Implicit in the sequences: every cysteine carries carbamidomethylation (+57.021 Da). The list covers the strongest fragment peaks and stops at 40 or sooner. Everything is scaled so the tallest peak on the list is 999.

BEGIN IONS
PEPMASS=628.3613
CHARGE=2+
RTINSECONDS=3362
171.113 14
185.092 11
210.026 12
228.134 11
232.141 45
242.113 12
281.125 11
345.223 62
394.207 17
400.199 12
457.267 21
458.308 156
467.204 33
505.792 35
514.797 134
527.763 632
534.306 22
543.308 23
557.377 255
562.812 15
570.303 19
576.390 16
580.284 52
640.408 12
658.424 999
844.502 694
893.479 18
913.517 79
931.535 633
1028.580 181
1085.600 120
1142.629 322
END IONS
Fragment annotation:
232.141: y2
345.223: y3
458.308: y4
557.377: y5
658.424: y6
844.502: y7
931.535: y8
1028.580: y9
514.797: y9^2
1085.600: y10
543.308: y10^2
1142.629: y11
171.113: b2
228.134: b3
640.408: y6-18
913.517: y8-18
457.267: y8-18^2
505.792: y9-18^2
534.306: y10-18^2
562.812: y11-18^2
394.207: b5-18
580.284: b6-18
893.479: b9-18
185.092: PS internal
242.113: GPS internal
Candidate: LGGPSWTVLLGR 99%
Modifications: none
Molecular formula: C58H94N16O15
Precursor error: -0.3 ppm
Share of listed intensity explained: 84%
Bonds covered: 10 of 11

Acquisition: Protease: trypsin. The spectra were recorded on Q Exactive.